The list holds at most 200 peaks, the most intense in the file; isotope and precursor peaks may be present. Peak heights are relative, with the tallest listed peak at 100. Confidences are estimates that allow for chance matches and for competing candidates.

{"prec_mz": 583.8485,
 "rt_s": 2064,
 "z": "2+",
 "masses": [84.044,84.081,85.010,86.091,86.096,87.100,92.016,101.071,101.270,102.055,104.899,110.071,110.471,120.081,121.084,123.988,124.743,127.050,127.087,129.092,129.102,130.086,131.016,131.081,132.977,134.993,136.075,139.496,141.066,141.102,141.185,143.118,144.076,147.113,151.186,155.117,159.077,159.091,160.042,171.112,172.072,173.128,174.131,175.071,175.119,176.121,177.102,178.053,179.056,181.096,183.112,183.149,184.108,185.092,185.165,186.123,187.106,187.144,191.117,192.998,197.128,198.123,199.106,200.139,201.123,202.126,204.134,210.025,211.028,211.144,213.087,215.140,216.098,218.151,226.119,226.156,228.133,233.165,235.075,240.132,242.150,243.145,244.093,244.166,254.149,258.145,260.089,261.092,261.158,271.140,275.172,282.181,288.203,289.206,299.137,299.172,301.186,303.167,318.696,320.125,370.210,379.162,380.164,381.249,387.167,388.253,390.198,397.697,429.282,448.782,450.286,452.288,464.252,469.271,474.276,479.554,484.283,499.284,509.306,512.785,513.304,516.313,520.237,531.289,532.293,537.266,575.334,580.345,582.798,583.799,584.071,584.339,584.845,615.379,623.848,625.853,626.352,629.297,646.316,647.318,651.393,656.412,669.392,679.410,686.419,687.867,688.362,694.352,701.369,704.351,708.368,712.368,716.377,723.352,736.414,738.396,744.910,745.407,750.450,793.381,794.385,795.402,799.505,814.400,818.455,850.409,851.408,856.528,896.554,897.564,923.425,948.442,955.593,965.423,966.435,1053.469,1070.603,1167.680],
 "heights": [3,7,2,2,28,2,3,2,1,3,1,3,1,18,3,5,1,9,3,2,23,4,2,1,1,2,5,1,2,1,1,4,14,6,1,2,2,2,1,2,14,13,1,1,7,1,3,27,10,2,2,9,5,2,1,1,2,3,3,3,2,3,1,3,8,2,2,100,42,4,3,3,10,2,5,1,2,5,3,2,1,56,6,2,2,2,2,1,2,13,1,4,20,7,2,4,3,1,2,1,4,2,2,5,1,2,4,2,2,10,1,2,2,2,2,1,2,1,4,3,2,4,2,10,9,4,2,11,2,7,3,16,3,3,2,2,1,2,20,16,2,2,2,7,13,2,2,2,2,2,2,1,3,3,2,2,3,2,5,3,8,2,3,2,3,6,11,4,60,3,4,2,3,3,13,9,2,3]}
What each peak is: {"147.113": "y_1 +K", "218.151": "y_2 +A", "388.253": "y_4 +AV", "516.313": "y_5 +Q", "615.379": "y_6 +V", "686.419": "y_7 +A", "799.505": "y_8 +I", "896.554": "y_9 +P", "448.782": "y_9²⁺", "172.072": "b_1 +[Carbamidomethyl]-N", "271.140": "b_2 +V", "129.102": "y_1-H2O", "130.086": "y_1-NH3", "200.139": "y_2-H2O", "201.123": "y_2-NH3", "499.284": "y_5-NH3", "669.392": "y_7-NH3", "464.252": "b_4-NH3", "144.076": "a_1", "243.145": "a_2", "575.334": "precursor-NH3²⁺", "242.150": "internal-AVA", "282.181": "internal-PIA", "299.172": "internal-AVQ", "370.210": "internal-AVQA", "381.249": "internal-VPIA", "509.306": "internal-PIAVQ", "580.345": "internal-PIAVQA", "84.044": "imm. Q-NH3", "84.081": "imm. K-NH3", "86.096": "imm. L/I", "101.071": "imm. Q", "87.100": "imm. L/I iso1", "202.126": "y_2-NH3 iso1", "897.564": "y_9 iso1"}
Best candidate: [Carbamidomethyl]-NVPIAVQAVAK
P(correct): 90%
Molecular formula: C52H91N15O15 | Error: +0.5 ppm | Intensity explained: 33% | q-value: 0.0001 | Protein: Prostaglandin G/H synthase 2 (Ptgs2, Q05769) | Taxon: Mus musculus | Residues the ladder does not order: A8-V9

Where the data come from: Sample species: Mus musculus. The sample: material: keratinocytes; genotype: Cre-inducible TurboID-MAP3K1 transgenic. The sample was digested using trypsin. Instrument: Orbitrap Eclipse (fragmentation by HCD).